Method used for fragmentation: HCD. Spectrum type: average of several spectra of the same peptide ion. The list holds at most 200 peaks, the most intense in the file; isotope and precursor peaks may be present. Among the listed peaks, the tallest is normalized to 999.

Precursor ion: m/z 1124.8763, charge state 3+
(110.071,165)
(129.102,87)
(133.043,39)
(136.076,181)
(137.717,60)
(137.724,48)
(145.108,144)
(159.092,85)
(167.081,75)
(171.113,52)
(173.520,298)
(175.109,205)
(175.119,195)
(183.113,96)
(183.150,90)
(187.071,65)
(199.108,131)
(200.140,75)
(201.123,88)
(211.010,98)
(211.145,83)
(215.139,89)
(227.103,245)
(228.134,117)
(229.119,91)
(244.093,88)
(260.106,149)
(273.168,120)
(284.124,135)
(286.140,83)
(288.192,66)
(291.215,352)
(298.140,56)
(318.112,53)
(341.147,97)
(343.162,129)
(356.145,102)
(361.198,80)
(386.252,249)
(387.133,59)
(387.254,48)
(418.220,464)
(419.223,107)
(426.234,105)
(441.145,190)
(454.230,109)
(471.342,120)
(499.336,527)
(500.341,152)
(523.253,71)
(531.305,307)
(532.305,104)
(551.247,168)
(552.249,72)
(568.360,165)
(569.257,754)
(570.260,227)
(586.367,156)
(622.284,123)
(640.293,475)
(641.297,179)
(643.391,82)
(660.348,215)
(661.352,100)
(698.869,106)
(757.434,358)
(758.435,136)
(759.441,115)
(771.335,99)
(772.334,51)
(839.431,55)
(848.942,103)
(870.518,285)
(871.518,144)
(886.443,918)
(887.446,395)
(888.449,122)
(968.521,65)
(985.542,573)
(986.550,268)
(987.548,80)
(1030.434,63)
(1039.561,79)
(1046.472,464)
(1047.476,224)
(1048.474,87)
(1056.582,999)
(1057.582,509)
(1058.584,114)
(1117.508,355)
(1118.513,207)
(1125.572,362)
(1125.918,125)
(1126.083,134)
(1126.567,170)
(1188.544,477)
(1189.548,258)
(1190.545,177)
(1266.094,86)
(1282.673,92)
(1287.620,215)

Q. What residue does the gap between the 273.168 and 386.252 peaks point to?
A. The match is leucine or isoleucine (L/I): gap 113.084, residue mass 113.084.

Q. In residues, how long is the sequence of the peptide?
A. A total of 30 residues.

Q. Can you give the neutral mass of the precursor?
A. Applying (m/z − 1.00728) × 3 yields 3371.607 Da.

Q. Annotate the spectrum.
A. 1056.58: b9; 886.44: y7; 569.26: internal-PEGGLD; 985.54: b8; 499.34: b3; 1057.58: b9 M+1; 1188.54: y10; 418.22: y3; 1046.47: y8; 887.45: y7 M+1; 757.43: b6; 1117.51: y9; 531.31: y4; 870.52: b7; 986.55: b8 M+1; 1189.55: y10 M+1; 386.25: b2; 227.10: internal-PE; 570.26: internal-PEGGLD M+1; 1047.48: y8 M+1; 660.35: y5; 1287.62: y11; 1118.51: y9 M+1; 175.12: y1; 1190.55: y10 M+2; 568.36: b4-H2O; 586.37: b4; 500.34: b3 M+1; 260.11: internal-MQ; 871.52: b7 M+1; 145.11: tag ion; 758.44: b6 M+1; 284.12: internal-DAP; 199.11: internal-PE-CO; 343.16: internal-NLD; 888.45: y7 M+2; 273.17: b1; 471.34: a3; 228.13: internal-NL; 759.44: b6 M+2; 1058.58: b9 M+2; 454.23: internal-PEGGL; 419.22: y3 M+1; 532.31: y4 M+1; 356.15: internal-PEE; 661.35: y5 M+1; 341.15: internal-PEGG; 183.11: internal-IS-H2O; 1282.67: b11; 229.12: internal-LD; 244.09: internal-EGG; 201.12: internal-IS; 1048.47: y8 M+2; 159.09: imm. W; 286.14: internal-GLD; 643.39: b5; 361.20: y2; 987.55: b8 M+2; 1039.56: b9-NH3; 200.14: internal-NL-CO; 187.07: internal-DA; 968.52: b8-NH3; 387.13: internal-C[Carbamidomethyl]PE; 298.14: internal-APE; 318.11: internal-DAM; 171.11: internal-GL; 387.25: b2 M+1; 133.04: imm. C(cam)

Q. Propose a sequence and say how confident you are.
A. [iTRAQ4plex]-QLISGNLDAPEGGLDAMMQVAAC[Carbamidomethyl]PEEIGWR
Confidence in the match: 0.99
Alternatives: none found